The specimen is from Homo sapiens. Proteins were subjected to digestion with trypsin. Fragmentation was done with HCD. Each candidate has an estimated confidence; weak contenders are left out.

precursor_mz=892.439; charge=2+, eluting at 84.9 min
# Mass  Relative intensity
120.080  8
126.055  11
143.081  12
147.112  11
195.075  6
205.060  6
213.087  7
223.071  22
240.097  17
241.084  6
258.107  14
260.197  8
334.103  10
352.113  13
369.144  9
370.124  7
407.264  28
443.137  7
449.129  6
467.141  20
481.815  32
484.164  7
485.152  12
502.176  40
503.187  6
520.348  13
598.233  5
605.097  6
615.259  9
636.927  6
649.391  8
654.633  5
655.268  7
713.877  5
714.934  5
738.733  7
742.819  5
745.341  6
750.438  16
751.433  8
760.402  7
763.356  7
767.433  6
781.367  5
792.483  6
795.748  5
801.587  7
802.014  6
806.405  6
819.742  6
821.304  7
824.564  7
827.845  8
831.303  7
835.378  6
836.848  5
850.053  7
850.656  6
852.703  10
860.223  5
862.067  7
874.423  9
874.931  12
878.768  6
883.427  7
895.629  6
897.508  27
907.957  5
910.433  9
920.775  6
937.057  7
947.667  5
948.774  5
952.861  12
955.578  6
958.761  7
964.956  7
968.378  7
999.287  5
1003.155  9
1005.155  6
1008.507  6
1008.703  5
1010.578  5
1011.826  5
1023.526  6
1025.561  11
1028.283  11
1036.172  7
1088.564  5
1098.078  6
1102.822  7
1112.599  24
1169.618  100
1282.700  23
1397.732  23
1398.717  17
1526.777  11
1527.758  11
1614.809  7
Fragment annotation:
| m/z | ion |
|---|---|
| 147.112 | y1+ |
| 260.197 | y2+ |
| 407.264 | y3+ |
| 520.348 | y4+ |
| 649.391 | y5+ |
| 750.438 | y6+ |
| 897.508 | y7+ |
| 1025.561 | y8+ |
| 1112.599 | y9+ |
| 1169.618 | y10+ |
| 1282.700 | y11+ |
| 1397.732 | y12+ |
| 1526.777 | y13+ |
| 258.107 | b2+ |
| 502.176 | b4+ |
| 615.259 | b5+ |
| 240.097 | b2-H2O+ |
| 241.084 | b2-NH3+ |
| 369.144 | b3-H2O+ |
| 370.124 | b3-NH3+ |
| 484.164 | b4-H2O+ |
| 485.152 | b4-NH3+ |
| 598.233 | b5-NH3+ |
| 143.081 | a1+ |
| 883.427 | precursor-H2O++ |
| 120.080 | imm(F) |
Candidates, best first:
#1 (+42.01)-QSEDLGSQFTEIFIK | almost certain
Monoisotopic mass: 1782.8676 Da; Explained intensity: 44%; Protein: General vesicular transport factor p115 (USO1, O60763); Position in protein: 105-119; Observed mass: 1782.863 Da; Order not shown by the fragments: Q1-S2